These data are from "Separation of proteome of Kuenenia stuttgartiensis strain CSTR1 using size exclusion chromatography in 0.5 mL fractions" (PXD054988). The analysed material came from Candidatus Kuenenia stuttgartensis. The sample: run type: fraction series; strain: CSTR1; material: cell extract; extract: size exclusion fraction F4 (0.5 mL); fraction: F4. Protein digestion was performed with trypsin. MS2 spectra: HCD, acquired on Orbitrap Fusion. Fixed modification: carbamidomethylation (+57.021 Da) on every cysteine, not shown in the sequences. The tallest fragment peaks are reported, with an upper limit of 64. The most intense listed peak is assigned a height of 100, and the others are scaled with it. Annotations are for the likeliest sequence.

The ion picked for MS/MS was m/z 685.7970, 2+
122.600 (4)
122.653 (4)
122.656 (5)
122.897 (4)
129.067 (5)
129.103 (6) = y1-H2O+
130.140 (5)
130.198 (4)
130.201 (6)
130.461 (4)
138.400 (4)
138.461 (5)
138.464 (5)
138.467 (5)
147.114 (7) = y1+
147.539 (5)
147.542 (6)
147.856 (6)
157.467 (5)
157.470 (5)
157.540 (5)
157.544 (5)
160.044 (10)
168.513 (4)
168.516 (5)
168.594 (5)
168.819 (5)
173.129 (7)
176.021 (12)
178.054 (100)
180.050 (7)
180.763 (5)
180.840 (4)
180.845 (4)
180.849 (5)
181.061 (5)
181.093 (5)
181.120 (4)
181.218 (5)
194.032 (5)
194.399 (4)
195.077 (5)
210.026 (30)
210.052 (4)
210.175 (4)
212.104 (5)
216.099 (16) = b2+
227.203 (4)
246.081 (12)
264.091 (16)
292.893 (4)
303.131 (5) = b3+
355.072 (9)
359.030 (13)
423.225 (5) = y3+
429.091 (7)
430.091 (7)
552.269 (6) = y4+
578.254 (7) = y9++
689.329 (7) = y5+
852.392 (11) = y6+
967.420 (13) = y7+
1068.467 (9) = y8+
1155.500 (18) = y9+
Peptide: TNSTDYHEFEK, near certain, 99%
Elemental formula: C59H83N15O23
Theoretical neutral mass: 1369.5786 Da
Mass error: +0.6 ppm
Bonds covered: 8 of 10
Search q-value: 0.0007
Protein's organism: Kuenenia stuttgartiensis
Precursor neutral mass: 1369.579 Da